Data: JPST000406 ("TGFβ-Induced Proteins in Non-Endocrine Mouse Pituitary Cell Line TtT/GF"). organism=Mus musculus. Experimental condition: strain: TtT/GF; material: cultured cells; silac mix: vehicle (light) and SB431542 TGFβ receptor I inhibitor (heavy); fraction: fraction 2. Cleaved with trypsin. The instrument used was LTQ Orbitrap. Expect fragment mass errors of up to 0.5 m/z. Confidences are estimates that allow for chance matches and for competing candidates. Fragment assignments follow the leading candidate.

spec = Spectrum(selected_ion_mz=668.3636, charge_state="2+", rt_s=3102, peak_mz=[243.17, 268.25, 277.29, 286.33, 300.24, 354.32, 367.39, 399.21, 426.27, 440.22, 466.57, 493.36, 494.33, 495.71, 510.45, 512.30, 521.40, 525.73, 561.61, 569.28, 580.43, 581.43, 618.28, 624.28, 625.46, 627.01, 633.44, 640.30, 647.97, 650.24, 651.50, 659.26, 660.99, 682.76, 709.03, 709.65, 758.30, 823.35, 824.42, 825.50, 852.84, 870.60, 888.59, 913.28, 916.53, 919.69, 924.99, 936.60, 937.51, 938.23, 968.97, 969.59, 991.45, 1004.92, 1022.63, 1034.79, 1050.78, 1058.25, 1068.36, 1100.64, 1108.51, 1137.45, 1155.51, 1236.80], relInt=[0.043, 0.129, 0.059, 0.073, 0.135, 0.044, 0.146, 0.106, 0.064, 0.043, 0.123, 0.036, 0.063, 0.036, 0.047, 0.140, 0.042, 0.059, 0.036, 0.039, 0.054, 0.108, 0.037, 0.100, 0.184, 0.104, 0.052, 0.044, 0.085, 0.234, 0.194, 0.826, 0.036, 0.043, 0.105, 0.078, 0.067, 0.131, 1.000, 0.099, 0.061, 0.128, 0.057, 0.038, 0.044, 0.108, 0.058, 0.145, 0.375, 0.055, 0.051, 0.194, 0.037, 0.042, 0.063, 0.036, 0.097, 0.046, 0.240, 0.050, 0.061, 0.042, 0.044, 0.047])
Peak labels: y2+ +SR[+6.0201] = 268.25; y3+ +V = 367.39; y4+ +V = 466.57; y5+ +D = 581.43; y7+ +DQ = 824.42; y8+ +L = 937.51; y11+ +GEL = 1236.80; b3+ +VGE = 286.33; b4+ +L = 399.21; b5+ +L = 512.30; b8+ +DQD = 870.60; b9+ +V = 969.59; b10+ +V = 1068.36; b11+ +S = 1155.51; b5-H2O+ = 494.33; y9+ or b10-H2O+ = 1050.78; precursor-H2O++ = 659.26; y7+ M+1 = 825.50
ID: VGELLDQDVVSR[+6.0201]
How sure: firm
Mods: a heavy SILAC label on R12 | Theoretical neutral mass: 1334.7137 Da | Intensity explained: 55% | Protein match: ADP-ribosylhydrolase ARH3 (Adprs, Q8CG72) | Residues: 255-266 | Precursor neutral mass: 1334.713 Da